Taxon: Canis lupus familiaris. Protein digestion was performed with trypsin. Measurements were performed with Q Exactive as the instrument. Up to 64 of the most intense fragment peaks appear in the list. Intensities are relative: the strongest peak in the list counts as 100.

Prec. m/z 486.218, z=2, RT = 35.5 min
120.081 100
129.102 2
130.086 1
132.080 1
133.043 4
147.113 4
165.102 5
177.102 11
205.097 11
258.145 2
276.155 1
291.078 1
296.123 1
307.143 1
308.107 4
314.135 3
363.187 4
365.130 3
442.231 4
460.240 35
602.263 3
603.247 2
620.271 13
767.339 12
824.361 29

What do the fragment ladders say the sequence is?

A precursor at m/z 486.218 with charge 2+ means a neutral mass of 970.421 Da.

y series read C-terminus first; origin at water plus a proton (19.018):
y1 147.113: +128.095 = K
y2 276.155: +129.042 = E
y3 363.187: +87.032 = S
y4 460.240: +97.053 = P
y5 620.271: +160.031 = C(+57.02)
y6 767.339: +147.068 = F
y7 824.361: +57.022 = G
What is left from the last y ion to MH+: 147.07 = F

So the match is FGFC(+57.02)PSEK, and its mass works out to 970.422 Da.

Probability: 0.99
Peaks accounted for:
* 120.08 = Imm-F
* 129.10 = y1-H2O
* 130.09 = y1-NH3
* 133.04 = Imm-C(cam)
* 147.11 = y1
* 177.10 = a2
* 205.10 = b2
* 258.15 = y2-H2O
* 276.16 = y2
* 296.12 = internal PSE-H2O
* 308.11 = internal FC(+57.02)
* 314.14 = internal PSE
* 363.19 = y3
* 365.13 = internal GFC(+57.02)
* 442.23 = y4-H2O
* 460.24 = y4
* 602.26 = y5-H2O
* 603.25 = y5-NH3
* 620.27 = y5
* 767.34 = y6
* 824.36 = y7